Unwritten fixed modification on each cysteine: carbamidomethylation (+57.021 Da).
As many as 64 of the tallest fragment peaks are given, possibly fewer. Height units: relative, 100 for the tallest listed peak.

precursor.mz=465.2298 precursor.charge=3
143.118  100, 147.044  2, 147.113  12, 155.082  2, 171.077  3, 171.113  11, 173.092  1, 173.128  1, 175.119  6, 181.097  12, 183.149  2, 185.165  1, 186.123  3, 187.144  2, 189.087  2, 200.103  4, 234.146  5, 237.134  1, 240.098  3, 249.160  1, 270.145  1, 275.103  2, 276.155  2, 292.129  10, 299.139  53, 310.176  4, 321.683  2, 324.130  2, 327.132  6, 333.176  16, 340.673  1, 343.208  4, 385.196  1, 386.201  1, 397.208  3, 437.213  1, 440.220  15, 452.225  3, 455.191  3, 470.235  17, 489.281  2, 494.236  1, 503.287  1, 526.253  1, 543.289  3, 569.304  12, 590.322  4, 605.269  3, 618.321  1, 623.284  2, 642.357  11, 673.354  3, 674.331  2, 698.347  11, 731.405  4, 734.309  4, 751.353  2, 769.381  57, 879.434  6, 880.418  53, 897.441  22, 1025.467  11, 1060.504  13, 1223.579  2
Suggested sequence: GIYYQAEVHGEK
Probability correct: 0.99
PTMs: none
Elemental formula: C63H92N16O20
Share of listed intensity explained: 79%
Bonds covered: 10 of 11
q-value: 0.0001
Protein match: Pescadillo homolog (lpd-7, Q95Y89)
Protein positions: 187-198
Protein's organism: Caenorhabditis elegans
Neutral mass: 1392.668 Da
Residues whose order the peaks leave open: G1-I2
Identified fragments: 143.12 (a2), 769.38 (y7), 299.14 (internal YY-CO), 880.42 (y8-NH3), 897.44 (y8), 470.24 (y4), 333.18 (y3), 440.22 (y8-H2O^2+), 1060.50 (y9), 569.30 (y5), 147.11 (y1), 698.35 (y6), 171.11 (b2), 292.13 (internal YQ), 327.13 (internal YY), 879.43 (y8-H2O), 200.10 (internal QA), 452.23 (y4-H2O), 455.19 (internal YYQ), 1223.58 (y10), 276.16 (y2), 324.13 (internal HGE), 437.21 (internal AEVH), 237.13 (internal VH), 385.20 (y7^2+), 340.67 (y6-H2O^2+)

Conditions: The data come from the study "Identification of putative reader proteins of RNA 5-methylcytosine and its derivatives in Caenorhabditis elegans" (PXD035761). Sample source (organism): Caenorhabditis elegans. RNA pulldown study to find proteins that read 5-methylcytosine (m5C) and its oxidised derivatives (hm5C, hm5Cm, f5C) in C. elegans. Biotinylated RNA baits carrying modified cytosines in single-strand, double-strand and loop contexts were incubated with whole-worm lysates from gravid adults, with beads-only and unmodified-C baits as controls, in biological triplicate. Sample conditions: material: whole worm lysate, RNA bait pulldown; time: gravid adult; medium: NGM plates with E. coli HB101. The proteins were cleaved with trypsin. The mass spectrometer used for acquisition was Q Exactive. Fragments with a clear isotope pattern were recalculated as singly charged ions.